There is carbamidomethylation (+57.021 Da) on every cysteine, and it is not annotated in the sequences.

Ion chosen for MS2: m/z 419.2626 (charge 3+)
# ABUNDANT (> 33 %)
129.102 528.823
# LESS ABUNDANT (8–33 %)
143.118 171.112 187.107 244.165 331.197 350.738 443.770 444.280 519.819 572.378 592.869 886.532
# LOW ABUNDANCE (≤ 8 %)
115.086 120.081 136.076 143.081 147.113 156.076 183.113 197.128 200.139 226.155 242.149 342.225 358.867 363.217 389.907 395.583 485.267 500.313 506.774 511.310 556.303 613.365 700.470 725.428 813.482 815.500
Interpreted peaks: b(3)-H2O^2 120.081 | y(1)-H2O 129.102 | int(GL-CO) 143.118 | y(1) 147.113 | int(GL) 171.112 | b(2)-NH3 183.113 | b(2) 200.139 | y(2)-H2O 226.155 | int(GLA) 242.149 | y(2) 244.165 | y(3) 331.197 | y(6)-NH3^2 342.225 | y(6)^2 350.738 | y(11)^3 395.583 | y(8)^2 443.770 | y(4) 444.280 | y(9)^2 500.313 | y(10)-H2O^2 519.819 | y(10)^2 528.823 | b(6) 556.303 | y(5) 572.378 | y(11)^2 592.869 | y(6) 700.470 | y(7) 815.500 | y(8) 886.532
Matches:
1. AKGLADKKISPK 99%
Modifications: none
Precursor error: -0.0 ppm
Intensity explained: 81%
Bond coverage: 11 of 11
Protein: Trifunctional enzyme subunit alpha, mitochondrial (HADHA, P40939)
Observed mass: 1254.766 Da
Order not shown by the fragments: none

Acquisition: Sample source (organism): Homo sapiens. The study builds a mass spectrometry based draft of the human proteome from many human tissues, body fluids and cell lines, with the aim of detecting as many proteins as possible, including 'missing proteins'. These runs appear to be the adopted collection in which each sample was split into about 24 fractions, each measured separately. Fragmentation technique: HCD.